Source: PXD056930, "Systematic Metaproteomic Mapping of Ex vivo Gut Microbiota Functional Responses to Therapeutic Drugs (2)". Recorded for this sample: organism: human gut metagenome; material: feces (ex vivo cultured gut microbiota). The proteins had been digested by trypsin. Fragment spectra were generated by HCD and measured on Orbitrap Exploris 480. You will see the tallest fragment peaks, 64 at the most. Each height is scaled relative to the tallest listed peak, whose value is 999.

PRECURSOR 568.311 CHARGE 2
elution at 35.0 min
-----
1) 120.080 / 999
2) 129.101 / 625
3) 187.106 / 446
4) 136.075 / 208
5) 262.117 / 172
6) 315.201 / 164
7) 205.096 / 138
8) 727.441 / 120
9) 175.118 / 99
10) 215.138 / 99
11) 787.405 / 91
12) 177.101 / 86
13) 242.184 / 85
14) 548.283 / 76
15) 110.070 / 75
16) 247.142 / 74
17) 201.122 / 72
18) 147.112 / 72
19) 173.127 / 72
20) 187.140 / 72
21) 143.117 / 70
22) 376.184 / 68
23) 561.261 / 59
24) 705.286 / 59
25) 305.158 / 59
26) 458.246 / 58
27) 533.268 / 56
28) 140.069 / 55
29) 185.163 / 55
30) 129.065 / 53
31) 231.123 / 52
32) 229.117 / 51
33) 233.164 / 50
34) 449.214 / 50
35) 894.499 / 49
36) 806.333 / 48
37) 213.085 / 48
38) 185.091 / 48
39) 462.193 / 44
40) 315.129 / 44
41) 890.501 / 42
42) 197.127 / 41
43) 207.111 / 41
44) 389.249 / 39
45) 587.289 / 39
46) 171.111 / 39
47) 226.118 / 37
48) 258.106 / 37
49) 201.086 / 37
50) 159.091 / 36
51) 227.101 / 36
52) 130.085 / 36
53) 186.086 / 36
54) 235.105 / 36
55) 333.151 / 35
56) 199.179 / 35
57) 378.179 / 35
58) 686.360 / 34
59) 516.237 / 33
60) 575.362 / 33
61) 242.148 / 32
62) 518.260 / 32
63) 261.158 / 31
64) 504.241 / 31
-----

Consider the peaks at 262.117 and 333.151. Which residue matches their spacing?
Gap 71.034: alanine (A), residue mass 71.037.

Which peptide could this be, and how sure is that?
FGGAEVFIKPA
Probability: 99%

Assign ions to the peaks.
120.080 Imm-F; 177.101 a2; 186.086 GGA internal; 187.106 y2; 205.096 b2; 258.106 GAE internal; 262.117 b3; 305.158 a4; 315.129 GGAE internal; 315.201 y3; 333.151 b4; 376.184 EVF internal; 389.249 FIK internal; 462.193 b5; 533.268 a6; 561.261 b6

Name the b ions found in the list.
b2, b3, b4, b5 and b6.

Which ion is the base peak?
The m/z 120.080 peak is Imm-F, meaning the immonium ion of phenylalanine.

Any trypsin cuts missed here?
Zero.

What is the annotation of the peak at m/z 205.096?
Ion b2 is the peak at m/z 205.096: the first 2 residues (FG), charge 1+.